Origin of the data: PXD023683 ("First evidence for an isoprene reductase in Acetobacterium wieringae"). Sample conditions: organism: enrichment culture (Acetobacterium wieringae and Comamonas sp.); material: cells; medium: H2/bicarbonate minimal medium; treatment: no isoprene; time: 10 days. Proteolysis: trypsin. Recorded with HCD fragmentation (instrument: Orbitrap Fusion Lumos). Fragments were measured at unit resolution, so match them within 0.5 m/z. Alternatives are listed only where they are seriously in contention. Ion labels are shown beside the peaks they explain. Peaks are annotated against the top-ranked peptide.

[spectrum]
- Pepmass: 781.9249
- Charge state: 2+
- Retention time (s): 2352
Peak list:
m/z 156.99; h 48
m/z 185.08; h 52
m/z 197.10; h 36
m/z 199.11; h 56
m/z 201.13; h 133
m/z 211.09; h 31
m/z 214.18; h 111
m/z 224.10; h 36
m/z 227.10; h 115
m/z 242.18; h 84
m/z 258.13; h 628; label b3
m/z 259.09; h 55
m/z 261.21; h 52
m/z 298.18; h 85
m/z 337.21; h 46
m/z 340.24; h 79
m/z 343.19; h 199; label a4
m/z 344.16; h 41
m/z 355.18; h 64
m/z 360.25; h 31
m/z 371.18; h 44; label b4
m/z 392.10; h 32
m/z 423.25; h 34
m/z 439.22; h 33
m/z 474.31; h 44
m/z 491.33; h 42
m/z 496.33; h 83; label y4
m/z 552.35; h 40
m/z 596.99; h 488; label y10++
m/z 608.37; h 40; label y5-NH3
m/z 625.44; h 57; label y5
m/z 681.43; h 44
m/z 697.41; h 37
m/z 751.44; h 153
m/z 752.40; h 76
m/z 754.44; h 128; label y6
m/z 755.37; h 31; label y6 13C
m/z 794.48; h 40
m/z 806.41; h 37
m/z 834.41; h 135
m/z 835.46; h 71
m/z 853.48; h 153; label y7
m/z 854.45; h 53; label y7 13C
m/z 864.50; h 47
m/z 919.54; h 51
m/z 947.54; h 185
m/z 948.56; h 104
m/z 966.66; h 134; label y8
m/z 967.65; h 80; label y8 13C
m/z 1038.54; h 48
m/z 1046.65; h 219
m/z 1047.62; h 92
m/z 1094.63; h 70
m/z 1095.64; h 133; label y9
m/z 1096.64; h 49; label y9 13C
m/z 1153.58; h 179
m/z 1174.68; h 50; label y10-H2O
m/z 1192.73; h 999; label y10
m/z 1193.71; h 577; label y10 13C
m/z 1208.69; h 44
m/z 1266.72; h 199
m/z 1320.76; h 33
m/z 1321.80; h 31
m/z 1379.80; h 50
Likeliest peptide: AADIPELVEEHLVK
Match confidence: 0.99
Lower-ranked matches: nothing close
Elemental formula: C70H115N17O23
Precursor error: +0.0 ppm
Matched intensity: 54%
Cleavages seen: 8 of 13
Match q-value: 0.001